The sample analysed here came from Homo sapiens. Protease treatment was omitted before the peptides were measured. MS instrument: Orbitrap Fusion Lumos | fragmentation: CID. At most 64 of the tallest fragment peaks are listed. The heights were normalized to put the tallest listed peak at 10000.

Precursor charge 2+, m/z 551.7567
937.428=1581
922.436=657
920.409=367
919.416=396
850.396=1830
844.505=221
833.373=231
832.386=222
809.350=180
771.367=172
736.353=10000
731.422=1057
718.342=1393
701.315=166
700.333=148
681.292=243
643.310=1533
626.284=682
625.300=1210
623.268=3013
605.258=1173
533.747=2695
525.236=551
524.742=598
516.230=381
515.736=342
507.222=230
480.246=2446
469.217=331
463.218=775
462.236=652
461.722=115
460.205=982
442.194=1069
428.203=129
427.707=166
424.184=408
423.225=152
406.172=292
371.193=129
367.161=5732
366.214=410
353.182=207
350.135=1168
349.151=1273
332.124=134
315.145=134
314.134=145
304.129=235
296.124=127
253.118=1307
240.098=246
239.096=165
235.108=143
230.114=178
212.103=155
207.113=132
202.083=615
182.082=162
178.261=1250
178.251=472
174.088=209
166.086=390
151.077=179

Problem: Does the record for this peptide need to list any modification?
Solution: No.

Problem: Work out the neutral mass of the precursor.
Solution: The expression (m/z − 1.00728) × 2 evaluates to 1101.499 Da.

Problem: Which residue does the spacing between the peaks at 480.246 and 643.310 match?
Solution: They sit 163.064 apart, and that matches tyrosine (Y) (residue mass 163.063).

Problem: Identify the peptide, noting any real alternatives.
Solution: ETTQYLNSF
Reliability: 0.99
Other contenders: n/a

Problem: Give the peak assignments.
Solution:
  736.353 b6
  367.161 y3
  623.268 b5
  480.246 y4
  850.396 b7
  937.428 b8
  643.310 y5
  718.342 b6-H2O
  253.118 y2
  349.151 y3-H2O
  625.300 y5-H2O
  605.258 b5-H2O
  350.135 y3-NH3
  442.194 b4-H2O
  460.205 b4
  463.218 y4-NH3
  626.284 y5-NH3
  462.236 y4-H2O
  202.083 internal NS
  919.416 b8-H2O
  166.086 y1
  920.409 b8-NH3
  833.373 b7-NH3
  832.386 b7-H2O
  174.088 internal NS-CO
  230.114 internal TQ
  771.367 y6
  212.103 internal TQ-H2O
  314.134 b3-H2O
  235.108 y2-H2O